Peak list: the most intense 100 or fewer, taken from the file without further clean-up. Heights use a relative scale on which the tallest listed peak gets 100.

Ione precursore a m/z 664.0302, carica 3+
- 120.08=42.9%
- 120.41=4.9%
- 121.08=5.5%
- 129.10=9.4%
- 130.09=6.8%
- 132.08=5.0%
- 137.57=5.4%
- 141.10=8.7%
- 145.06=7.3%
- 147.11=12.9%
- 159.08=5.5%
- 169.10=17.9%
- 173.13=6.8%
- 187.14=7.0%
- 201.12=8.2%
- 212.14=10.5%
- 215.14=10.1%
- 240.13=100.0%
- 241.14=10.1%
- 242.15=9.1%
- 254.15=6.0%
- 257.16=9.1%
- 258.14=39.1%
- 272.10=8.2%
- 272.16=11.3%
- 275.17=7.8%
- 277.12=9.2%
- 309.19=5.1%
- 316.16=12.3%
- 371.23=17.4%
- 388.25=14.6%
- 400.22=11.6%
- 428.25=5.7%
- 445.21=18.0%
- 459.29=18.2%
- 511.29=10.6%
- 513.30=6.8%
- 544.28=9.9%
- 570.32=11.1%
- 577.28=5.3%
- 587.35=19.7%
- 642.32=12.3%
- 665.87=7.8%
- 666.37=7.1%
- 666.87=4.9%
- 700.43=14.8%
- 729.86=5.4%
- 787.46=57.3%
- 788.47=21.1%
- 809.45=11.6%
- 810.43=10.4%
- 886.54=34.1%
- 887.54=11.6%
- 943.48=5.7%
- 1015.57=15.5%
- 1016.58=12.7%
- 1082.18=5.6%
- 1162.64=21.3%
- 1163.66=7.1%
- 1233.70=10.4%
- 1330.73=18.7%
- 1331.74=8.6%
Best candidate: [Carbamyl]-TILGTMPAFEVSLQALQK, 90%
Molecular formula: C89H148N22O27S; Calculated monoisotopic mass: 1989.0605 Da; Matched intensity: 86%; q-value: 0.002; Observed mass: 1989.069 Da; Order not shown by the fragments: T5-M6, P7-A8
Peaks accounted for: y1 at 147.11 | y2 at 275.17 | y3 at 388.25 | y4 at 459.29 | y5 at 587.35 | y6 at 700.43 | y7 at 787.46 | y8 at 886.54 | y9 at 1015.57 | y10 at 1162.64 | y12 at 1330.73 | y12²⁺ at 665.87 | y15²⁺ at 810.43 | b1 at 145.06 | b2 at 258.14 | b3 at 371.23 | b4 at 428.25 | y1-H2O at 129.10 | y1-NH3 at 130.09 | y2-H2O at 257.16 | y5-NH3 at 570.32 | b2-H2O at 240.13 | b5-H2O at 511.29 | b6-H2O at 642.32 | int(PA-CO) at 141.10 | int(GT) at 159.08 | int(PA) at 169.10 | int(SL-CO) at 173.13 | int(SL) at 201.12 | int(LQ) at 242.15 | int(LGT-H2O) at 254.15 | int(LGT) at 272.16 | int(FE) at 277.12 | int(PAF) at 316.16 | int(SLQA) at 400.22 | int(PAFE) at 445.21 | int(PAFEV) at 544.28 | imm F at 120.08 | imm F+i at 121.08 | b2-H2O+i at 241.14 | y12²⁺+i at 666.37 | y12²⁺+2i at 666.87 | y7+i at 788.47 | y8+i at 887.54 | y10+i at 1163.66 | y12+i at 1331.74

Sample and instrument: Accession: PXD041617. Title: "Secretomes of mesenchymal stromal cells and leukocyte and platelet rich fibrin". The sample material stems from Homo sapiens. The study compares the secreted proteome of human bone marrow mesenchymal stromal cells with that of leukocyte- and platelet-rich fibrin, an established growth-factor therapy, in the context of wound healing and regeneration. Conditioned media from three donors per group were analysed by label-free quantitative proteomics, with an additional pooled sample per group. Sample conditions: material: L-PRF conditioned medium; extract: conditioned medium, 3 kDa ultrafiltration. Digestion enzyme: trypsin. Acquired on LTQ Orbitrap Elite with HCD.